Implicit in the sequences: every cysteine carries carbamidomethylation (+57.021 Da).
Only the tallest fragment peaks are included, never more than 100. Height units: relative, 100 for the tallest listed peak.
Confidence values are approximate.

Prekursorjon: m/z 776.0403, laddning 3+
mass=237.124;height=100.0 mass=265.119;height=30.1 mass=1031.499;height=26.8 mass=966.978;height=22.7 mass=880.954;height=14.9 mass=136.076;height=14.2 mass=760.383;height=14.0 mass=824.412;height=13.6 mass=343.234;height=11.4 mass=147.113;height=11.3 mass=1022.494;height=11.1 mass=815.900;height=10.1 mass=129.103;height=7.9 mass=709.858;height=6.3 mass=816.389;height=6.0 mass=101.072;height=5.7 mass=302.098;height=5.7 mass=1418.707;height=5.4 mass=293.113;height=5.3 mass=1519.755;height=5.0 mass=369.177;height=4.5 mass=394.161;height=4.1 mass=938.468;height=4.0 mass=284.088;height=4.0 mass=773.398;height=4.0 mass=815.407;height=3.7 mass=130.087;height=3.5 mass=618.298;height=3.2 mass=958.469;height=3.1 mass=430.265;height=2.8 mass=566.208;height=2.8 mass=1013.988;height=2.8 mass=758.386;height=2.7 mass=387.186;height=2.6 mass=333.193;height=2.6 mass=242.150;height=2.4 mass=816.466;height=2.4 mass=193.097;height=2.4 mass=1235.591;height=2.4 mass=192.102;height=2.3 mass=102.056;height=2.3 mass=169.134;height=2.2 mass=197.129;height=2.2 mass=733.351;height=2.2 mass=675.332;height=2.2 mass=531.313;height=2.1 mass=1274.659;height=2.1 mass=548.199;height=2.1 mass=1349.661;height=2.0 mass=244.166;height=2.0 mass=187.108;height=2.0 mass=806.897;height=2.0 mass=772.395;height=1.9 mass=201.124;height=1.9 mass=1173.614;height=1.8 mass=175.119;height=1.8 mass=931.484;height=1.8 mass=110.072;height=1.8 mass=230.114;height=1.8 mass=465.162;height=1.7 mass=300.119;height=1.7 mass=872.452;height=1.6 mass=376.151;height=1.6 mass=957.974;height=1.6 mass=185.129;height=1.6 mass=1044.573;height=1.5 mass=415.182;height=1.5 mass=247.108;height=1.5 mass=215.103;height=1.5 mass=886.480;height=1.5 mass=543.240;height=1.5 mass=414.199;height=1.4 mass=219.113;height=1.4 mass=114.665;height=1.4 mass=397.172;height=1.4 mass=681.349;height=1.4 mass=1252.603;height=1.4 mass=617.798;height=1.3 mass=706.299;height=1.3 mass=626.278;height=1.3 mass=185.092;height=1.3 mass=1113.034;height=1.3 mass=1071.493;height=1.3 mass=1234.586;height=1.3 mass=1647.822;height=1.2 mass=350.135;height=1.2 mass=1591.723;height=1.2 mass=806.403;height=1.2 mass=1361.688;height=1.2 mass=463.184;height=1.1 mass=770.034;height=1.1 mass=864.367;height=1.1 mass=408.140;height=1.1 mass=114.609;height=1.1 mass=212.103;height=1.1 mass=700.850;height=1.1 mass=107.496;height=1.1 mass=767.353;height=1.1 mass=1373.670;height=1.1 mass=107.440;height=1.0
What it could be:
1. TYEGDIQTGSTELDRETSPVK (confident)
Monoisotopic mass: 2325.0972 Da; Neutral mass: 2325.099 Da; Order not shown by the fragments: D14-E16, P19-V20
Identified fragments: 101.07 = imm. Q; 102.06 = imm. E; 129.10 = y1-H2O; 130.09 = y1-NH3; 136.08 = imm. Y; 147.11 = y1; 169.13 = internal PV-CO; 185.09 = internal SP; 197.13 = internal PV; 212.10 = internal QT-H2O; 230.11 = internal QT; 237.12 = a2; 242.15 = internal IQ; 247.11 = b2-H2O; 265.12 = b2; 284.09 = internal EGD-H2O; 293.11 = internal YE; 302.10 = internal EGD; 343.23 = y3; 350.14 = internal YEG; 376.15 = b3-H2O; 394.16 = b3; 414.20 = internal GDIQ; 415.18 = internal EGDI; 430.27 = y4; 465.16 = internal YEGD; 531.31 = y5; 548.20 = b5-H2O; 566.21 = b5; 681.35 = y12^2; 700.85 = y13-H2O^2; 709.86 = y13^2; 760.38 = y14^2; 770.03 = p-H2O^3; 815.41 = y15-H2O^2; 815.90 = y15-NH3^2; 824.41 = y15^2; 880.95 = y16^2; 931.48 = y8; 938.47 = y17^2; 957.97 = y18-H2O^2; 958.47 = y18-NH3^2; 966.98 = y18^2; 1022.49 = y19-H2O^2; 1031.50 = y19^2; 1044.57 = y9; 1113.03 = y20^2; 1173.61 = y10; 1274.66 = y11; 1361.69 = y12; 1418.71 = y13; 1519.76 = y14; 1647.82 = y15

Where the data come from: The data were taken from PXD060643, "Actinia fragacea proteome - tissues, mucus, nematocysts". The sample was obtained from Actinia fragacea. Protease used: trypsin. Instrument: Q Exactive HF (fragmentation by HCD).